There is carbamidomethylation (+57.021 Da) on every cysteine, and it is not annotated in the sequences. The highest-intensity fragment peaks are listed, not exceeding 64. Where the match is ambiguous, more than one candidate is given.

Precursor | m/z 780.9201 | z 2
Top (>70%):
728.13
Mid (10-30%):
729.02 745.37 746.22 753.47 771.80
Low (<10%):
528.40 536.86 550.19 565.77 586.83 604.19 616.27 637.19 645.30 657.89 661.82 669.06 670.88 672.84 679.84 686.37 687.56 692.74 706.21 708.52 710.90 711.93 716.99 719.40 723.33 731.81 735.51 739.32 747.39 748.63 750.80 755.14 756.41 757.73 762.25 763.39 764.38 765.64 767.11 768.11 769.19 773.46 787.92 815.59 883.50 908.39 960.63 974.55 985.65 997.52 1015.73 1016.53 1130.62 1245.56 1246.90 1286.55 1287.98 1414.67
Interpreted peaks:
- 728.13: b7-H2O
- 729.02: b7-H2O 13C
- 771.80: precursor-H2O++
- 746.22: b7
- 745.37: y13++
- 747.39: b7 13C
- 1286.55: b12
- 1015.73: y9
- 679.84: y12++
- 815.59: y7
- 1130.62: y10
- 997.52: y9-H2O
- 686.37: y6
- 565.77: y10++
- 1414.67: b13
- 1245.56: y11
- 687.56: y6 13C
Peptide matches:
1. AMIDDAEEKGLLKK - confident, 99%
PTMs: none
Chemical formula: C67H117N17O23S
Monoisotopic mass: 1559.8229 Da
Error: +1.8 ppm
Explained intensity: 61%
Measured neutral mass: 1559.826 Da
Order not shown by the fragments: A6-E7, K9-L12

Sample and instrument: The sample under study is from Eubacterium limosum. The peptides come from proteins digested with trypsin. Mass spectrometer: Orbitrap Fusion. Fragment tolerance: 0.5 m/z.